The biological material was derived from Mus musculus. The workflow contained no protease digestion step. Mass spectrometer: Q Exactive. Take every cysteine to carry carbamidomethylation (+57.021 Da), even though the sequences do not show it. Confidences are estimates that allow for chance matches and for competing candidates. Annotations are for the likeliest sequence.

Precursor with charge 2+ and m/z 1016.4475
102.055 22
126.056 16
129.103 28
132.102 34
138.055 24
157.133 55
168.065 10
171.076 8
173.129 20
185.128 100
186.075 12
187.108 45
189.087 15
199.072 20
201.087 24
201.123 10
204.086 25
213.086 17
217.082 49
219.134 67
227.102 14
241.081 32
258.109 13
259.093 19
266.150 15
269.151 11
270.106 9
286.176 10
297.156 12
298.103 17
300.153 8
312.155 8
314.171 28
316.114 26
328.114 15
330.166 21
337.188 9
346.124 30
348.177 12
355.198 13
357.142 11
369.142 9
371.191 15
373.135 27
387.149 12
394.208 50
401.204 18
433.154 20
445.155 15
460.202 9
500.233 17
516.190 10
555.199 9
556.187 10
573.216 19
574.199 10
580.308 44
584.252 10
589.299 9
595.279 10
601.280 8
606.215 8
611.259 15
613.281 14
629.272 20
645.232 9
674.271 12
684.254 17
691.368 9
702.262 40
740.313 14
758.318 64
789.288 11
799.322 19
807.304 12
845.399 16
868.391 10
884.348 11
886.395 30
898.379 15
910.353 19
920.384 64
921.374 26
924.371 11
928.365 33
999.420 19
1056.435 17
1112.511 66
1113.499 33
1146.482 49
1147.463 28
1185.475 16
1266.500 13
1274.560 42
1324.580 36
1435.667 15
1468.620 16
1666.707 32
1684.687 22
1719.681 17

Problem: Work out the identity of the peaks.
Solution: 132.102 = y1, 219.134 = y2, 348.177 = y3, 920.384 = y9, 1146.482 = y11, 1274.560 = y12, 924.371 = y17^2, 185.128 = b2, 314.171 = b3, 371.191 = b4, 500.233 = b5, 629.272 = b6, 758.318 = b7, 1112.511 = b10, 1324.580 = b12, 1468.620 = b14, 1684.687 = b16, 201.123 = y2-H2O, 330.166 = y3-H2O, 611.259 = b6-H2O, 740.313 = b7-H2O, 868.391 = b8-H2O, 1666.707 = b16-H2O, 898.379 = b17-H2O^2, 157.133 = a2, 286.176 = a3, 601.280 = a6, 258.109 = int AEG, 270.106 = int PDG, 298.103 = int EGE-H2O, 316.114 = int EGE, 328.114 = int SEE-H2O, 337.188 = int EKP-H2O, 346.124 = int SEE, 355.198 = int EKP, 357.142 = int PDGS, 387.149 = int AEGE, 433.154 = int SSEE, 445.155 = int EGEE, 573.216 = int PDGSSE, 102.055 = immonium E

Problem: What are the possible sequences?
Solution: LAEGEEEKPEPDGSSEESI [99%]

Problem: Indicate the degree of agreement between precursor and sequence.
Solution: Calculation gives m/z 1016.4475, hence an error of 0.0 ppm.